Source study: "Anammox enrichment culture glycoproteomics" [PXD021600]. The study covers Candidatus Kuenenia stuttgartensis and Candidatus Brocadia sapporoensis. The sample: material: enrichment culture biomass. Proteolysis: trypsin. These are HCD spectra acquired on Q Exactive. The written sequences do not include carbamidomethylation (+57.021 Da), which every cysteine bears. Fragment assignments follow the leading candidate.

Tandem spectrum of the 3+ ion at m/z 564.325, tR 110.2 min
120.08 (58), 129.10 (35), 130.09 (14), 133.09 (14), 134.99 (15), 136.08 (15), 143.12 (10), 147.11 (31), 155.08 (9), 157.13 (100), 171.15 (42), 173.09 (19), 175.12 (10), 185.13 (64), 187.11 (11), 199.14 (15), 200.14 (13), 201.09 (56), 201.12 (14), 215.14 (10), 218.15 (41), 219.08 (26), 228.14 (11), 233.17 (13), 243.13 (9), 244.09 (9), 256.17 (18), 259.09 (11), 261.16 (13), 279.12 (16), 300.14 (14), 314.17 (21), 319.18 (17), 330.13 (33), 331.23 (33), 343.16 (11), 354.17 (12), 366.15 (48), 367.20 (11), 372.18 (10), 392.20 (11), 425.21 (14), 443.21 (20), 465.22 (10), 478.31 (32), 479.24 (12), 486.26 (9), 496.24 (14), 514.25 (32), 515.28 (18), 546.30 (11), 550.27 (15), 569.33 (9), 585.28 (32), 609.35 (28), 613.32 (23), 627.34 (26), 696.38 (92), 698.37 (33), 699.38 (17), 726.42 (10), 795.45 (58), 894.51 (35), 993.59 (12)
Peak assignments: 157.13 (a2), 696.38 (y6), 185.13 (b2), 795.45 (y7), 120.08 (Imm-F), 201.09 (internal AE), 366.15 (internal SMF), 171.15 (internal VV-CO), 218.15 (y2), 894.51 (y8), 129.10 (y1-H2O), 331.23 (y3), 330.13 (internal AEE), 698.37 (b7), 514.25 (b5), 478.31 (y4), 147.11 (y1), 609.35 (y5), 627.34 (b6), 219.08 (internal SM), 314.17 (internal LAE), 443.21 (internal LAEE), 173.09 (internal AE-CO), 256.17 (b3), 279.12 (internal MF), 199.14 (internal VV), 496.24 (b5-H2O), 201.12 (y2-NH3), 130.09 (y1-NH3), 200.14 (y2-H2O), 233.17 (internal FL-CO), 261.16 (internal FL), 354.17 (internal EEL-H2O), 993.59 (y9), 479.24 (internal SMFL), 367.20 (b4-H2O), 187.11 (internal VS), 259.09 (internal EE), 392.20 (internal MFL), 372.18 (internal EEL), 465.22 (internal VSMF), 215.14 (internal EL-CO), 243.13 (internal EL), 486.26 (a5)
Best hit: ALAEELAVVVSMFLAK
Match confidence: very high, 99%
Elemental formula: C78H131N17O22S | Matched intensity: 81% | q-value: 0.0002 | Protein's organism: Kuenenia stuttgartiensis | Measured neutral mass: 1689.953 Da